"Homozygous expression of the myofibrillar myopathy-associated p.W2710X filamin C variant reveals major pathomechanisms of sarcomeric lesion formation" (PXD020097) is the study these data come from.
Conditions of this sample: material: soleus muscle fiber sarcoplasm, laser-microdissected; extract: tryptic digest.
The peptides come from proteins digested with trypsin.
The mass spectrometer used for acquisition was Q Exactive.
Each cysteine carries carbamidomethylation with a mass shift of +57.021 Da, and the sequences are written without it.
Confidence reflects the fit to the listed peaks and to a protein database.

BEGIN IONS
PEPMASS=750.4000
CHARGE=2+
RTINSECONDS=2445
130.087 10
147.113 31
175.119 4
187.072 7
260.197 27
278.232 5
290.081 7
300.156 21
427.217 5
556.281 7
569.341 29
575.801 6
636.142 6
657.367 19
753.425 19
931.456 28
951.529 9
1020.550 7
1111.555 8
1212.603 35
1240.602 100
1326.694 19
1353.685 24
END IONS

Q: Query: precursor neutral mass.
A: Evaluating 2 × (m/z − 1.00728) gives 1498.785 Da.

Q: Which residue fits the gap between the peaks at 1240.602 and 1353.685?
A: Gap 113.083: leucine or isoleucine (L/I), residue mass 113.084.

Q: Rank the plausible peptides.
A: GELLRPSPTCEIK
Confidence: confident, 99%

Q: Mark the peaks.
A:
y1-NH3: 130.087
y1: 147.113
b2: 187.072
y2: 260.197
internal CE: 290.081
b3: 300.156
b10++: 556.281
b5: 569.341
y11++: 657.367
b7: 753.425
y8: 931.456
b9: 951.529
b10: 1111.555
a11: 1212.603
b11: 1240.602
b12: 1353.685

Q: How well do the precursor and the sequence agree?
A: Calculated m/z: 750.3980; error: +2.7 ppm.

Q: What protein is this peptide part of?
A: Titin (Ttn, A2ASS6), residues 13222 to 13234.

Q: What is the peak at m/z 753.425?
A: For m/z 753.425, the assignment is b7: the first 7 residues (GELLRPS), charge 1+.

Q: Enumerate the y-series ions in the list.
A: y1, y2, y8 and y11.